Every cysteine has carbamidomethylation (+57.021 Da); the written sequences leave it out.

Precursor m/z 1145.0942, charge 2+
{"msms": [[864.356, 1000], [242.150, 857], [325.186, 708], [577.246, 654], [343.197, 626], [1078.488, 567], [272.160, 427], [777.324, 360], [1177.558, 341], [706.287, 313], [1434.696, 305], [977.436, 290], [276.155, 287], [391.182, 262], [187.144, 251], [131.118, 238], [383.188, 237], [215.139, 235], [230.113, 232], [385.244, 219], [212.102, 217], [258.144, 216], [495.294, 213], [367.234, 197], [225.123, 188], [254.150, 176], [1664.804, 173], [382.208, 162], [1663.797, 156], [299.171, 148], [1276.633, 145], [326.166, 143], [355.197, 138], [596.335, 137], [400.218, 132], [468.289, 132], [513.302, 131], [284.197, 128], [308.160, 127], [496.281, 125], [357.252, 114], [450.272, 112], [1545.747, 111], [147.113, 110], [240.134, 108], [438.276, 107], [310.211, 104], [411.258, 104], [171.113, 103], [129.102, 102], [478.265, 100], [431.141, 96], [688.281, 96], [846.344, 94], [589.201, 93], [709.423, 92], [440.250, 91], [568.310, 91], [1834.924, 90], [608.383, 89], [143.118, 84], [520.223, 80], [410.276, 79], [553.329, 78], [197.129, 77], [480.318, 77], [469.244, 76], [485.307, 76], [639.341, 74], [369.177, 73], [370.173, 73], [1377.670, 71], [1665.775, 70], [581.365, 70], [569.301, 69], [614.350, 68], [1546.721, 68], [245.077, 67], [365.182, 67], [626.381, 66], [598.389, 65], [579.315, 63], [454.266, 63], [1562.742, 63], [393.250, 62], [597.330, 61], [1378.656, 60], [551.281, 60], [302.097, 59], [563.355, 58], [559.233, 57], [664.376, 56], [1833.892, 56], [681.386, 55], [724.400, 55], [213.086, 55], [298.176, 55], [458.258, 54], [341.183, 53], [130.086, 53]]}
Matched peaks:
m/z 147.11: y1+
m/z 276.16: y2+
m/z 391.18: y3+
m/z 520.22: y4+
m/z 577.25: y5+
m/z 706.29: y6+
m/z 777.32: y7+
m/z 864.36: y8+
m/z 977.44: y9+
m/z 1078.49: y10+
m/z 1177.56: y11+
m/z 1276.63: y12+
m/z 1377.67: y13+
m/z 1434.70: y14+
m/z 1562.74: y15+
m/z 1663.80: y16+
m/z 1833.89: y18+
m/z 242.15: b2+
m/z 343.20: b3+
m/z 513.30: b5+
m/z 626.38: b6+
m/z 129.10: y1-H2O+
m/z 130.09: y1-NH3+
m/z 258.14: y2-H2O+
m/z 559.23: y5-H2O+
m/z 688.28: y6-H2O+
m/z 846.34: y8-H2O+
m/z 225.12: b2-NH3+
m/z 325.19: b3-H2O+
m/z 326.17: b3-NH3+
m/z 495.29: b5-H2O+
m/z 496.28: b5-NH3+
m/z 709.42: b7-H2O+
m/z 485.31: a5+
m/z 598.39: a6+
m/z 143.12: int. LG-CO
m/z 171.11: int. LG
m/z 187.14: int. TL-CO
m/z 197.13: int. TL-H2O
m/z 212.10: int. QT-H2O
m/z 215.14: int. TL
m/z 230.11: int. QT
m/z 245.08: int. ED
m/z 254.15: int. TLG-H2O
m/z 272.16: int. TLG
m/z 284.20: int. LGL
m/z 302.10: int. GED
m/z 385.24: int. TLGL
m/z 400.22: int. QTLG
m/z 431.14: int. EGED
m/z 1664.80: y16+ 13C
Hits:
#1 LQTLGLTQGTVVTISAEGEDEK | 0.99
Modified residues: none; Calculated mass: 2288.1747 Da; Intensity explained: 72%; Bond coverage: 20 of 21; From protein: Phosphocarrier protein HPr (hpr, B4EZR6); Residues: 50-71; Measured neutral mass: 2288.174 Da; Stretches of unproven order: L1-Q2

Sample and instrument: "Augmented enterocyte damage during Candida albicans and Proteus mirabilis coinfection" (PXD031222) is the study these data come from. Organisms in this study: Candida albicans and Proteus mirabilis HI4320. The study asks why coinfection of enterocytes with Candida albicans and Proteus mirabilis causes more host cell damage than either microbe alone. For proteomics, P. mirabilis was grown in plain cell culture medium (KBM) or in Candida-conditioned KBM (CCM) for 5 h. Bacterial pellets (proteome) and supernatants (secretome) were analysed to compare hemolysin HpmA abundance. The sample: strain: HI4320; medium: KBM cell culture medium; treatment: none (unconditioned medium); time: 5 h. Proteolysis was carried out with trypsin. Tandem mass spectra were obtained on Q Exactive HF.